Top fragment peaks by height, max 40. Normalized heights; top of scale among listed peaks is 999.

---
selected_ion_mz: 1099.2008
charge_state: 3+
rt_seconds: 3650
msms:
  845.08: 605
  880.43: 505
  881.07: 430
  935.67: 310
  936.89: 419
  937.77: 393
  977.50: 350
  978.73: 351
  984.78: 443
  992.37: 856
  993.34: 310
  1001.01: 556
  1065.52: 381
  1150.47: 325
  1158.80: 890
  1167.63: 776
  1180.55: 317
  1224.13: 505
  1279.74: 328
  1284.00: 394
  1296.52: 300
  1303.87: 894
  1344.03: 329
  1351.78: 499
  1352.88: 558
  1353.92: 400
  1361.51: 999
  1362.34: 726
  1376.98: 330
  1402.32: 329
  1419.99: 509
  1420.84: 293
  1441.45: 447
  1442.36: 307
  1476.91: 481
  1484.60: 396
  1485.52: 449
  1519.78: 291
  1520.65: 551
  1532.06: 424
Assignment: KEAESCDCLQGFQIAHSLGGGTGSGMGTLLISK
How sure: 0.75
Neutral mass: 3294.581 Da
What each peak is:
- 881.07: b16²⁺
- 1419.99: y29²⁺
- 1484.60: y30²⁺
- 1519.78: y31²⁺
- 1532.06: b31²⁺

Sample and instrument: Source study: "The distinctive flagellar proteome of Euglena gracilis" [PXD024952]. This sample is of Euglena gracilis origin. Recorded for this sample: strain: Z1; medium: Hutner's medium; material: flagellar fraction. Protease for the digest: trypsin. Mass spectrometer: LTQ Orbitrap Velos. Fragmentation method: CID. Fragments were measured at unit resolution, so match them within 0.5 m/z.